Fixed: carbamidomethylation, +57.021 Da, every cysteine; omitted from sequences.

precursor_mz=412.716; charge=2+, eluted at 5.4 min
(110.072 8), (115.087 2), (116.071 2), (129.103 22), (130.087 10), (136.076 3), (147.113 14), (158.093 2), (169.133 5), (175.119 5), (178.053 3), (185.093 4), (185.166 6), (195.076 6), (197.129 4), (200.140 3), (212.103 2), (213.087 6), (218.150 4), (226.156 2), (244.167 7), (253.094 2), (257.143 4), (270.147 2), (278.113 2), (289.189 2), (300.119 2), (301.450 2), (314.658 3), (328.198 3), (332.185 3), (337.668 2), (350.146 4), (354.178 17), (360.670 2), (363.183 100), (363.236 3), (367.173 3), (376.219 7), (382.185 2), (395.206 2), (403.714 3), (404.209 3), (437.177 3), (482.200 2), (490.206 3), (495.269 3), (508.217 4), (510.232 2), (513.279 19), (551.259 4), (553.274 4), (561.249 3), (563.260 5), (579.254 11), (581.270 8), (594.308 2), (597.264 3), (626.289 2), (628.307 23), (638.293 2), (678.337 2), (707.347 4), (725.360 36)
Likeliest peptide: VPDHSAAK (confident)
Modifications: none
Backbone bonds with an ion: 7 of 7
Taxon: Danio rerio
Neutral mass: 823.417 Da
Residues the ladder does not order: none
Fragment assignments: 147.11 [y1], 218.15 [y2], 289.19 [y3], 376.22 [y4], 513.28 [y5], 257.14 [y5^2], 628.31 [y6], 314.66 [y6^2], 725.36 [y7], 363.18 [y7^2], 197.13 [b2], 129.10 [y1-H2O], 130.09 [y1-NH3], 200.14 [y2-H2O], 495.27 [y5-H2O], 707.35 [y7-H2O], 354.18 [y7-H2O^2], 169.13 [a2], 403.71 [prec-H2O^2], 404.21 [prec-NH3^2], 185.09 [internal PD-CO], 213.09 [internal PD], 253.09 [internal DH], 350.15 [internal PDH], 367.17 [internal HSAA], 437.18 [internal PDHS], 508.22 [internal PDHSA], 579.25 [internal PDHSAA], 110.07 [H immonium]

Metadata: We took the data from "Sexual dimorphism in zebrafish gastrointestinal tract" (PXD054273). The sample derives from Danio rerio. The sample: material: gastrointestinal tract. The proteins underwent trypsin digestion. Instrument: Q Exactive HF (fragmentation by HCD).